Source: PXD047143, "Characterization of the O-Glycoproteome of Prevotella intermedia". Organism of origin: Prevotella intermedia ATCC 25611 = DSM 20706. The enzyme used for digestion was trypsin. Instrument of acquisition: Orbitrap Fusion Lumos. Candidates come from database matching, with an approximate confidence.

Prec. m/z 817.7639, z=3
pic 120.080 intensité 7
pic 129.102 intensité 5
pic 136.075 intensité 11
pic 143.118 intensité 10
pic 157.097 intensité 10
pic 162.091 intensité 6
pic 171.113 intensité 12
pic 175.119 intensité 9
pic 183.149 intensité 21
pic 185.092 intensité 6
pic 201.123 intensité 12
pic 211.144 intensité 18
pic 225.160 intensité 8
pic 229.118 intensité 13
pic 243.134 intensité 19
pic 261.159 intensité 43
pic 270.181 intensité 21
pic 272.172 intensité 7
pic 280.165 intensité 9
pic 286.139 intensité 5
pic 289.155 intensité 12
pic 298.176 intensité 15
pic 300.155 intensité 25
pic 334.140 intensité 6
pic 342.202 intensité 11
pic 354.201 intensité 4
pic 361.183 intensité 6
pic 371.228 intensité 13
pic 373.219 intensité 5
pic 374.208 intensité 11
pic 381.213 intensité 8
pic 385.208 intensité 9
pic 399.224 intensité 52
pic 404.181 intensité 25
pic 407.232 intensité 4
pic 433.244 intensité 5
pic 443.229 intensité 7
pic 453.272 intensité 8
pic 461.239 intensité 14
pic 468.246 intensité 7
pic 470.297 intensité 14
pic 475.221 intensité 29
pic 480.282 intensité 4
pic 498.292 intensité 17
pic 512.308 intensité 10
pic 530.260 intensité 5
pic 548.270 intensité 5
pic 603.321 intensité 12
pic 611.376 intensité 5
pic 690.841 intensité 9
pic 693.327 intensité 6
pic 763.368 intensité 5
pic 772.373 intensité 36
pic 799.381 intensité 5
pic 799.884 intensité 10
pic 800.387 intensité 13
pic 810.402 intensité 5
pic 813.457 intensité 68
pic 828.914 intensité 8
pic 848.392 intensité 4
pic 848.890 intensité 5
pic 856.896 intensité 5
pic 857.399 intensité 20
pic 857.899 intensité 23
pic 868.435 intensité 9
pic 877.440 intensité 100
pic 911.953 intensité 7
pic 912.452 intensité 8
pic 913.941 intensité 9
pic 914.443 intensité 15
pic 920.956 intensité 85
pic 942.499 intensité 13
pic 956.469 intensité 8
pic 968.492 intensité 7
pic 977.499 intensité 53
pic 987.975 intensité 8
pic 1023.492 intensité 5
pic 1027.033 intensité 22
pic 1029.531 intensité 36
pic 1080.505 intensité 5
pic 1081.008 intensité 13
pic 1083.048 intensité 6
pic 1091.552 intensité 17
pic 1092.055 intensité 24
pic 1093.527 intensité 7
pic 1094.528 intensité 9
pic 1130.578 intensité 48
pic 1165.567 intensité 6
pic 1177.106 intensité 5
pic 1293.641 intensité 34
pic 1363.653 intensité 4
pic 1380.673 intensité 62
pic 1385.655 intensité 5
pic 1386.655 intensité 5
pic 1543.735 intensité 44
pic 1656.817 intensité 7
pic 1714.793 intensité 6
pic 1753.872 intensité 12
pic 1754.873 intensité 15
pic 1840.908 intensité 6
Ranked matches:
1. VGIEVLSPIYSYTSEPIKNGER, 99%
Modified residues: none; Precursor error: +0.2 ppm; Cleavages seen: 18 of 21; Observed mass: 2450.270 Da
Explained peaks: 129.10 [a2] | 136.08 [Imm-Y] | 143.12 [internal GI-28] | 157.10 [b2] | 171.11 [internal GI] | 175.12 [y1] | 183.15 [internal PI-28] | 185.09 [internal SP] | 201.12 [internal LS] | 211.14 [internal PI] | 229.12 [internal EV] | 243.13 [internal IE] | 270.18 [b3] | 280.17 [internal LSP-18] | 298.18 [internal LSP] | 300.16 [internal GIE] | 342.20 [internal IEV] | 361.18 [y3] | 371.23 [a4] | 374.21 [internal PIY] | 381.21 [b4-18] | 399.22 [b4] | 407.23 [y7(2+)] | 461.24 [internal SPIY] | 470.30 [a5] | 475.22 [y4] | 480.28 [b5-18] | 498.29 [b5] | 603.32 [y5] | 611.38 [b6] | 690.84 [y12(2+)] | 763.37 [y13-18(2+)] | 772.37 [y13(2+)] | 813.46 [y7] | 828.91 [y14(2+)] | 868.44 [y15-18(2+)] | 877.44 [y15(2+)] | 911.95 [y16-18(2+)] | 912.45 [y16-17(2+)] | 920.96 [y16(2+)] | 942.50 [y8] | 968.49 [y17-18(2+)] | 977.50 [y17(2+)] | 1027.03 [y18(2+)] | 1029.53 [y9] | 1083.05 [y19-17(2+)] | 1091.55 [y19(2+)] | 1092.06 [y19(2+) iso1] | 1130.58 [y10] | 1293.64 [y11] | 1363.65 [y12-17] | 1380.67 [y12] | 1543.74 [y13] | 1656.82 [y14] | 1753.87 [y15] | 1754.87 [y15 iso1] | 1840.91 [y16]